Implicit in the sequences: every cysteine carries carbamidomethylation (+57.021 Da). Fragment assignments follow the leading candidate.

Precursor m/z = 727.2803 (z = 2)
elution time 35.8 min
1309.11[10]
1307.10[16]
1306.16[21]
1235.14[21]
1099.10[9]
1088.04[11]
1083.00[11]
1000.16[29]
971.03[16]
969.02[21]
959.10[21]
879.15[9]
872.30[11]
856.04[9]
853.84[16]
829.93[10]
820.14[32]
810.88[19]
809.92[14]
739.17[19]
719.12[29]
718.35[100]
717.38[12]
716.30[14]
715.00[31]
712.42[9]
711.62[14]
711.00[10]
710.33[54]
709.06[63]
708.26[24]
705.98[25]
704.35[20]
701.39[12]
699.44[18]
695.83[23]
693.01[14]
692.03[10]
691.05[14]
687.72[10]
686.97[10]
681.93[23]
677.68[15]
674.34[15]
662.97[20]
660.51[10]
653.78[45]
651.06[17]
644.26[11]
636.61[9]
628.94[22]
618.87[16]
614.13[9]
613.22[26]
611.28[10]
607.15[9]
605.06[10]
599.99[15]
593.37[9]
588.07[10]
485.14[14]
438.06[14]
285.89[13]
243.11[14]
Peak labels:
739.17,y(6)
853.84,y(7) +D
969.02,y(8) +D
485.14,b(4)
599.99,b(5) +D
715.00,b(6) +D
829.93,b(7) +D
959.10,b(8) +E
1088.04,b(9) +E
1235.14,b(10) +M(ox)
1306.16,b(11) +A
718.35,precursor-H2O 2+
1307.10,b(11) M+1
Call: IEEIDDDEEM(ox)AE
Confidence: 99%
Could also be: none
Modifications: oxidation on M10
Molecular formula: C57H88N12O30S
Calculated monoisotopic mass: 1452.5450 Da
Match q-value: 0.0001
Neutral mass: 1452.546 Da
Stretches of unproven order: I1-I4

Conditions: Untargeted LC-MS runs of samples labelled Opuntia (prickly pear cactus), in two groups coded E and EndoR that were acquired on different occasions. Digestion was done with trypsin. Ion dissociation was performed by CID. Fragment masses are of low resolution, good to about 0.5 m/z.